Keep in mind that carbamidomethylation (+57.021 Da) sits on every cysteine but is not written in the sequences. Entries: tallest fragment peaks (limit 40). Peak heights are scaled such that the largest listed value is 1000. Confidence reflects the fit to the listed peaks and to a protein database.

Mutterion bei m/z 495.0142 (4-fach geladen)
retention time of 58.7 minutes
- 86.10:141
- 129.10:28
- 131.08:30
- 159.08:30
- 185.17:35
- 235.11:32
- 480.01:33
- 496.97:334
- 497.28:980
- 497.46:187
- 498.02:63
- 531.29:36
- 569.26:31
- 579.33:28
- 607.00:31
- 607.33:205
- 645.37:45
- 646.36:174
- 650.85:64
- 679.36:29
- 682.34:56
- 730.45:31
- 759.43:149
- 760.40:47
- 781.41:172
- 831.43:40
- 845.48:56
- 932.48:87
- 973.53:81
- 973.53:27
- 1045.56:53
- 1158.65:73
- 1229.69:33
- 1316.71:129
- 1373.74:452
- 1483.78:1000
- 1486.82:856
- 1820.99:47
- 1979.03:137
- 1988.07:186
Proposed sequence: GTADEKFAALQDAGVKTVR, 90%
Mods: none
Elemental formula: C85H141N25O29
Error: -2.5 ppm
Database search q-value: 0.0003
Taxon: Pseudomonas fluorescens
Labelled peaks: 86.10 (imm L/I); 131.08 (a2); 579.33 (y11^2+); 607.00 (y17^3+); 730.45 (y7); 845.48 (y8); 973.53 (y9); 1486.82 (y14-17)

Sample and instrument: Species of origin: Pseudomonas fluorescens. The sample: material: cells; medium: BHI broth; time: 24 h growth; extract: whole-cell lysate, tryptic digest. The proteins had been digested by trypsin. The instrument in this experiment was TripleTOF 6600.